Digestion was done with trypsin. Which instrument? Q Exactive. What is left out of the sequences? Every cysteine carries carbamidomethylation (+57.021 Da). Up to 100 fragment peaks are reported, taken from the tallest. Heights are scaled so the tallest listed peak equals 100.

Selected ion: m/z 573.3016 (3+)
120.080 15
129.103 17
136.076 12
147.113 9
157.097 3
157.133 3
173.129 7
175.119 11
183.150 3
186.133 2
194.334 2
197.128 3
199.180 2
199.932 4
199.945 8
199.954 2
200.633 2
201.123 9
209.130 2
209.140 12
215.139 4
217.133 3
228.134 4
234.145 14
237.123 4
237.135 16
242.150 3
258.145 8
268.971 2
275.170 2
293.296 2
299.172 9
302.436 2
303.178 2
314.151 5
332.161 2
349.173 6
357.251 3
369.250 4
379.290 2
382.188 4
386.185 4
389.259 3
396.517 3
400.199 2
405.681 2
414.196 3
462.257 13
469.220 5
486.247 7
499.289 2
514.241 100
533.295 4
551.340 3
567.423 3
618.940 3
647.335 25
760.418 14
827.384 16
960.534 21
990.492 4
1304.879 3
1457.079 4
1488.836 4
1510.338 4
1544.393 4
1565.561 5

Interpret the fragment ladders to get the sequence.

Neutral precursor mass: 1716.883 Da, from m/z 573.3016 at charge 3+.

y series, read from the C-terminus, beginning at water plus a proton (19.018):
y1 147.113: +128.095 = K
y2 234.145: +87.032 = S
y3 349.173: +115.028 = D
y4 462.257: +113.084 = L/I
y5 533.295: +71.038 = A
y6 647.335: +114.040 = N
y7 760.418: +113.083 = L/I
y9 960.534: +200.116 = a gap (could be L/I + S, or T + V, in either order)
Step from the last y ion to MH+: 757.36 = a gap, left open

b ions: N-terminus first, starting mass one proton (1.007):
b2 237.135: +236.128 = a gap (could be H + V, in either order)
b3 400.199: +163.064 = Y
b4 514.241: +114.042 = N

Given the precursor mass, the b ion at 514.241 and the y ion at 960.534 break bonds that are 244.12 apart: a gap (could be F + P, or L/I + M, in either order)

That gives {236.128}YN{244.12}{200.116}LNALDSK; these steps do not settle the rest. Each L may be isoleucine.

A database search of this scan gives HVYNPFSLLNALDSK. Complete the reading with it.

HV accounts for the 236.128 gap (calc. 236.127).
PF accounts for the 244.12 gap (calc. 244.121).
SL accounts for the 200.116 gap (calc. 200.116).
The whole peptide comes to 1716.884 Da, against 1716.883 measured.

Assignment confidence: 0.99
Assignments: immonium F (120.080), y1-H2O (129.103), immonium Y (136.076), y1 (147.113), internal SL-CO (173.129), internal SL (201.123), a2 (209.140), internal LN (228.134), y2 (234.145), b2 (237.135), y5-H2O(2+) (258.145), internal LNA (299.172), internal PFS-H2O (314.151), internal PFS (332.161), y3 (349.173), b3-H2O (382.188), b3 (400.199), b7-H2O(2+) (414.196), y4 (462.257), a4 (486.247), b4 (514.241), y5 (533.295), y6 (647.335), y7 (760.418), b7-H2O (827.384), y9 (960.534)